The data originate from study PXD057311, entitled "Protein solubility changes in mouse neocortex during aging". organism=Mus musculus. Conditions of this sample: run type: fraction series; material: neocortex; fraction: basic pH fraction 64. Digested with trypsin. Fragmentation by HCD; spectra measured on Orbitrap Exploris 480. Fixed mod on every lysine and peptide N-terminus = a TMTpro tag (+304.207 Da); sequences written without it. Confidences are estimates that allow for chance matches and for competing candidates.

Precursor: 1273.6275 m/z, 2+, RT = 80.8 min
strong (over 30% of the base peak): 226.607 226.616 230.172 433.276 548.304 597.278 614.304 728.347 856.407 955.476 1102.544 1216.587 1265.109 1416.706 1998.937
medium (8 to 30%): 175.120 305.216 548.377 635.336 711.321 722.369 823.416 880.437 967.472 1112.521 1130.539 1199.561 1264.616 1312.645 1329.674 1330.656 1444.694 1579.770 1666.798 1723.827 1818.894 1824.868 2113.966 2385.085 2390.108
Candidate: QDSSTGSYSINFVQNPNNNR
Reliability: secure
Next best: none found
Modified residues: only the fixed ones
Calculated monoisotopic mass: 2545.2118 Da
Mass error: +11.2 ppm
Explained intensity: 81%
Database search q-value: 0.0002
Precursor neutral mass: 2545.240 Da
Peak labels: 614.304 = y5 | 548.304 = b2 | 1998.937 = y18 | 856.407 = y7 | 728.347 = y6 | 433.276 = b1 | 1102.544 = y9 | 1216.587 = y10 | 1416.706 = y12 | 1265.109 = parent-NH3++ | 597.278 = y5-NH3 | 955.476 = y8 | 1723.827 = y15 | 1444.694 = b11 | 722.369 = b4 | 967.472 = b7 | 1330.656 = b10 | 1199.561 = b9-H2O | 711.321 = y6-NH3 | 635.336 = b3 | 880.437 = b6 | 1329.674 = y11 | 1824.868 = y16 | 1579.770 = y13 | 175.120 = y1 | 1130.539 = b8 | 823.416 = b5 | 1312.645 = b10-H2O | 305.216 = whole tag | 2113.966 = y19 | 1666.798 = y14 | 1112.521 = b8-H2O | 1818.894 = b14 | 1264.616 = parent-H2O++